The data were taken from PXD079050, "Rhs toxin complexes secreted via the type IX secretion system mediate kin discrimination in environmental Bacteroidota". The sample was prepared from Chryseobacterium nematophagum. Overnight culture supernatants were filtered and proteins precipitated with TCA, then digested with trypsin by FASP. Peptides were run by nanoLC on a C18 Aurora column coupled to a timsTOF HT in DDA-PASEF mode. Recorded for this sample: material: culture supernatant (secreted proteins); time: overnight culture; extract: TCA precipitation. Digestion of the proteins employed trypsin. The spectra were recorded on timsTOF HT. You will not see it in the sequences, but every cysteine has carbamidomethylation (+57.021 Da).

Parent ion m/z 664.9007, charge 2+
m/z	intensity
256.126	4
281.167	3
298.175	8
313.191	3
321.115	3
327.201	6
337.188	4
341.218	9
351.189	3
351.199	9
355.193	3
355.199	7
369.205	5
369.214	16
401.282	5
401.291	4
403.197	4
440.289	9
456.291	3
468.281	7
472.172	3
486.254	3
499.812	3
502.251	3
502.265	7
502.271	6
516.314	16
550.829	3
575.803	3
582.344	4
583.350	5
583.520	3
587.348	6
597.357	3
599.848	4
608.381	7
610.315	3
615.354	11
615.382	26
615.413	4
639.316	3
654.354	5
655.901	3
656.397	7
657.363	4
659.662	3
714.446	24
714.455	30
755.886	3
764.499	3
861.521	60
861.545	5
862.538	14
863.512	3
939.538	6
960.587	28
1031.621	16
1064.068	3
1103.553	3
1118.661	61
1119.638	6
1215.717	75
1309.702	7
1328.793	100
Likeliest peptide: LPSAVFVVDILR
Estimated probability: 99%
Modifications: none
Molecular formula: C63H105N15O16
Intensity explained: 73%
Backbone bonds with an ion: 9 of 11
From protein: Small ribosomal subunit protein uS2 (rpsB, A0A3M7TK52)
Protein's organism: Chryseobacterium nematophagum
Precursor neutral mass: 1327.787 Da
Peak labels: b3 at 298.175, a4 at 341.218, b4-H2O at 351.199, int PSAV at 355.199, b4 at 369.214, y3 at 401.291, a5 at 440.289, b5 at 468.281, int PSAVF at 502.265, y4 at 516.314, y10-H2O^2+ at 550.829, y11-NH3^2+ at 599.848, b6 at 615.354, y5 at 615.382, parent-H2O^2+ at 655.901, parent-NH3^2+ at 656.397, y6 at 714.455, y7 at 861.521, y8 at 960.587, y9 at 1031.621, y10 at 1118.661, y11 at 1215.717, parent at 1328.793